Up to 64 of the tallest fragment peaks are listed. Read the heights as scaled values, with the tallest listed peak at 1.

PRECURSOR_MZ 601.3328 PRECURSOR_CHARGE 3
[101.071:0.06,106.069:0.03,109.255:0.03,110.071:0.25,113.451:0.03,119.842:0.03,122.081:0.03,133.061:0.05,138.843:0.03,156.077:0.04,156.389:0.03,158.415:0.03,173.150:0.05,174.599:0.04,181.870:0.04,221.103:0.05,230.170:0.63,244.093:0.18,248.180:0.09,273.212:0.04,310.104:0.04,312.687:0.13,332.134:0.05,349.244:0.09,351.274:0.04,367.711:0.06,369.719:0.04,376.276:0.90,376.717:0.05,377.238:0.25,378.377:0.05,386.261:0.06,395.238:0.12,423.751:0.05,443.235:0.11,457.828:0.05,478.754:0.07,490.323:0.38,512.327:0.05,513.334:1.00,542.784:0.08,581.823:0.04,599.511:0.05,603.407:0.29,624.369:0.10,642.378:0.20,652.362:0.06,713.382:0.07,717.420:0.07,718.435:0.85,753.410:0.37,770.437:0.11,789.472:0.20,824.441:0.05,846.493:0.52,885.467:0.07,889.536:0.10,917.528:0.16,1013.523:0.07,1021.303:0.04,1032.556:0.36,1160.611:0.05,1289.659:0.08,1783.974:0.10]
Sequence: [TMT6plex]-FLLDAGADQEHK[TMT6plex] (99%)
Mass error: -0.6 ppm
Bond coverage: 11 of 11
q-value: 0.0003
Source protein: Ankyrin repeat and KH domain containing 1 (ANKHD1, A0A8C0M8E9)
Organism: Canis lupus
Observed mass: 1800.977 Da
Order taken from the database: none
Interpreted peaks: 513.334 [y(2)], 376.276 [y(1)], 718.435 [b(4)], 230.170 [tag ion], 846.493 [b(6)], 490.323 [b(2)], 753.410 [y(4)-17], 1032.556 [b(8)], 603.407 [b(3)], 377.238 [b(1)], 110.071 [imm H], 789.472 [b(5)], 642.378 [y(3)], 244.093 [int DQ], 917.528 [b(7)], 312.687 [y(3)-18^2+], 770.437 [y(4)], 443.235 [y(5)^2+], 624.369 [y(3)-18], 889.536 [a(7)], 349.244 [a(1)], 542.784 [y(8)^2+], 1289.659 [b(10)], 1013.523 [y(7)], 713.382 [y(11)^2+], 885.467 [y(5)], 478.754 [y(6)^2+], 101.071 [imm Q], 1160.611 [b(9)], 376.717 [y(4)-18^2+]

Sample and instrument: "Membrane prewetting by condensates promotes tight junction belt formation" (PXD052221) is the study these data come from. The sample was obtained from Canis lupus familiaris. Recorded for this sample: strain: MDCK-II. Digestion: trypsin. The spectra were recorded on Orbitrap Fusion Lumos.